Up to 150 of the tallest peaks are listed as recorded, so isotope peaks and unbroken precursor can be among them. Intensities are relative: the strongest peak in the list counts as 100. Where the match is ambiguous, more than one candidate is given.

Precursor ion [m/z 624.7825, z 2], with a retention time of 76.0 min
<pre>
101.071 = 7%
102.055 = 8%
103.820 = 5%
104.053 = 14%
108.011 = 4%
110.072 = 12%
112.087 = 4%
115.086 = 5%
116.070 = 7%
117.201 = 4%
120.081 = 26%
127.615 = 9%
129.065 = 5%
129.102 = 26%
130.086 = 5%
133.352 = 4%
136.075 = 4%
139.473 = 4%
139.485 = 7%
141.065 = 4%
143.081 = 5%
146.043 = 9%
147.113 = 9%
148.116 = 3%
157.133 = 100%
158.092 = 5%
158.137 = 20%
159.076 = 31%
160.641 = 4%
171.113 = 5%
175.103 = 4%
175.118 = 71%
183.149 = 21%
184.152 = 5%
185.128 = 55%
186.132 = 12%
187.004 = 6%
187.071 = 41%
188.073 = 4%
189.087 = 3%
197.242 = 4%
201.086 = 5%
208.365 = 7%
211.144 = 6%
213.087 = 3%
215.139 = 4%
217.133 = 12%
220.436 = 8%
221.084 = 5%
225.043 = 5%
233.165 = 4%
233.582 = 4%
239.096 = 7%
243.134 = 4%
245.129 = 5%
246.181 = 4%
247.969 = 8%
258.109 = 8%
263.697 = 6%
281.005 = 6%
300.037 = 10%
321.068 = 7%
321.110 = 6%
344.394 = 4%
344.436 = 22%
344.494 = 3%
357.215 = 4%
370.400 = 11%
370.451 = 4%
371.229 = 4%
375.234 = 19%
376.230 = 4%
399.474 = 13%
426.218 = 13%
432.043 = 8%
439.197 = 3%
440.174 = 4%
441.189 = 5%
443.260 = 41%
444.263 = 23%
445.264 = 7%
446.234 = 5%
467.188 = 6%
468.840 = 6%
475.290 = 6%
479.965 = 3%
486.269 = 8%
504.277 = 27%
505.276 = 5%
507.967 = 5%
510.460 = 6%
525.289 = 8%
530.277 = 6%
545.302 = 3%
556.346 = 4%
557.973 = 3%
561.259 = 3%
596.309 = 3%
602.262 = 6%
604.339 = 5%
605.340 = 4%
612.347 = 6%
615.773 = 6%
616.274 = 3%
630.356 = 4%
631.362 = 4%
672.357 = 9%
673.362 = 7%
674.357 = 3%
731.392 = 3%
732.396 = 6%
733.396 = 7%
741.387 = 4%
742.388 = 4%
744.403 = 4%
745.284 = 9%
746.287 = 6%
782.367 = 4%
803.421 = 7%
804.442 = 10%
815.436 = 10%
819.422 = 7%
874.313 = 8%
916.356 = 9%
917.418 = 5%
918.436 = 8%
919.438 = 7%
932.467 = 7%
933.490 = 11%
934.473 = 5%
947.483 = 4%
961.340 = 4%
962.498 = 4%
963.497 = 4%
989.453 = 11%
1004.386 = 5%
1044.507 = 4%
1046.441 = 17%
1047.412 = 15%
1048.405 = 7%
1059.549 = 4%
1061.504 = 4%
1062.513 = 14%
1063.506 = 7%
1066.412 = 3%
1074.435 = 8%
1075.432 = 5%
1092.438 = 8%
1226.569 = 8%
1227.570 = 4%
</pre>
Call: ALMEYDESLR, carrying a sodium ion in place of a proton (+21.982 Da) at an undetermined site (0.90)
Identified fragments: Imm-E 102.055, Imm-M 104.053, Imm-R-NH3 112.087, Imm-Y 136.075, a2 157.133, y1-NH3 158.092, a2 iso1 158.137, y1 175.118, b2 185.128, b2 iso1 186.132, y3 375.234, a4 439.197, b4 467.188, y4-H2O 486.269, y4 504.277, y4 iso1 505.276, parent-H2O++ 615.773, parent-H2O++ iso1 616.274, b6 745.284, b6 iso1 746.287, y6 782.367, b7 874.313, y7-NH3 916.356, b8 961.340, y8-H2O 1046.441, y8-NH3 1047.412, b9 1074.435, b9 iso1 1075.432

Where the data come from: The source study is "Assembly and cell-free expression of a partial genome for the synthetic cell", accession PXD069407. PURE reactions (37 °C, 16 h) digested overnight with trypsin in ammonium bicarbonate; nano-LC C18 (50 cm, 105 min gradient) on Q Exactive Plus, data-dependent top-10 HCD. Sample details: material: cell-free expression reaction (PURE system); time: 16 h at 37 °C; extract: tryptic digest. Proteins were cut into peptides with trypsin.